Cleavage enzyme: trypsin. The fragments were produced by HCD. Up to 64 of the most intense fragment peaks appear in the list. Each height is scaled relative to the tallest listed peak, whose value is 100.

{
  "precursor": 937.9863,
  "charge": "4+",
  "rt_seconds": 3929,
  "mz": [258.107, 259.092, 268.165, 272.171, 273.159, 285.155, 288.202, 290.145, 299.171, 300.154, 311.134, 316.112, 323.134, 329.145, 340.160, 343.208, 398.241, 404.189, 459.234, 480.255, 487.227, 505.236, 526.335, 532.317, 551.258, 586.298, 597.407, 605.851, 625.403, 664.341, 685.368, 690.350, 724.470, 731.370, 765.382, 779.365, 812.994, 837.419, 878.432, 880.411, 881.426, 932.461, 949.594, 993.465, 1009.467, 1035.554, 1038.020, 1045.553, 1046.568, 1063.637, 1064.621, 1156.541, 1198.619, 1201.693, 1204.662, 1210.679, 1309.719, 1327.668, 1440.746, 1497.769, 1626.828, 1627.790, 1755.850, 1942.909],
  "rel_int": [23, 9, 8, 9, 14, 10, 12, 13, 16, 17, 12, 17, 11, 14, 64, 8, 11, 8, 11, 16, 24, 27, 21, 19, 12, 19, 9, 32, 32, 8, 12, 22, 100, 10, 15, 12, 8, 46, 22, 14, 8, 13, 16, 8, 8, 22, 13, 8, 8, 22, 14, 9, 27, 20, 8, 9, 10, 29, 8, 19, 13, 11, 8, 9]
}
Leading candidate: KGQLVVVPQNFVVAEQAGEEEGLEYVVFK[+57.0215]TNDR
Confidence: 90%
Molecular formula: C167H262N44O54; Mass error: +1.4 ppm; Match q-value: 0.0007
Annotation: 258.107 (internal-EQ) | 259.092 (internal-EE) | 290.145 (y2) | 299.171 (internal-GQL) | 300.154 (internal-VAE) | 311.134 (internal-AEQ-H2O) | 316.112 (internal-GEE) | 329.145 (internal-AEQ) | 340.160 (internal-PQN) | 398.241 (internal-GQLV) | 404.189 (y3) | 487.227 (y4-H2O) | 505.236 (y4) | 526.335 (b5) | 532.317 (b10^2) | 586.298 (internal-PQNFV) | 597.407 (a6) | 605.851 (b11^2) | 625.403 (b6) | 664.341 (y10^2) | 685.368 (internal-PQNFVV) | 690.350 (y5) | 724.470 (b7) | 837.419 (y6) | 878.432 (y14^2) | 949.594 (b9) | 1035.554 (y8) | 1063.637 (b10) | 1198.619 (y9) | 1210.679 (b11) | 1327.668 (y10) | 1440.746 (y11) | 1497.769 (y12) | 1626.828 (y13) | 1755.850 (y14)